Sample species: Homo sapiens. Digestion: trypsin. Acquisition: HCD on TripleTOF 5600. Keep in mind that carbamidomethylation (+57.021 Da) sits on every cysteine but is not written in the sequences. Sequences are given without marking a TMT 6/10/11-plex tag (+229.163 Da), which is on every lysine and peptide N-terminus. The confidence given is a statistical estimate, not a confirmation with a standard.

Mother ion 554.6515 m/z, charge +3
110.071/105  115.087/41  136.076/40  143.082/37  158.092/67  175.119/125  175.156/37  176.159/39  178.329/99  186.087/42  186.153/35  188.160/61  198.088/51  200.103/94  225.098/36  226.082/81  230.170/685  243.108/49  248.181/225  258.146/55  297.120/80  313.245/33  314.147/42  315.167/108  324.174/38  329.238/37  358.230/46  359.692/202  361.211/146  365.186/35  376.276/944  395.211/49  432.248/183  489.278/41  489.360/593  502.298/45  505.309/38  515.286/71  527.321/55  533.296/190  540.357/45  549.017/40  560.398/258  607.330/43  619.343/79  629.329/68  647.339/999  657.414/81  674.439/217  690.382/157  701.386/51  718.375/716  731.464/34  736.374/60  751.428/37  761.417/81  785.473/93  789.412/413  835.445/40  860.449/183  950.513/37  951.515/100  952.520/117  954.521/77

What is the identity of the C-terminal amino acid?
The residue is lysine (K).

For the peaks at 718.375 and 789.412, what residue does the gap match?
The match is alanine (A): gap 71.037, residue mass 71.037.

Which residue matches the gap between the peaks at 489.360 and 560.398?
The peaks are 71.038 apart, matching alanine (A) with residue mass 71.037.

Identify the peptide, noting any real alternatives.
MATNAAAQNAIK [confident]

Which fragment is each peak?
376.276 = y1, 489.360 = y2, 560.398 = y3, 674.439 = y4, 361.211 = b1, 432.248 = b2, 533.296 = b3, 647.339 = b4, 718.375 = b5, 789.412 = b6, 860.449 = b7, 657.414 = y4-NH3, 785.473 = y5-NH3, 515.286 = b3-H2O, 629.329 = b4-H2O, 619.343 = a4, 690.382 = a5, 761.417 = a6, 115.087 = int(AA-CO), 143.082 = int(AA), 158.092 = int(NA-CO), 186.087 = int(NA), 200.103 = int(AQ), 243.108 = int(QN), 314.147 = int(AQN), 230.170 = whole tag

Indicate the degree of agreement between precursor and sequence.
Theory gives m/z 554.6518; the error is then -0.6 ppm.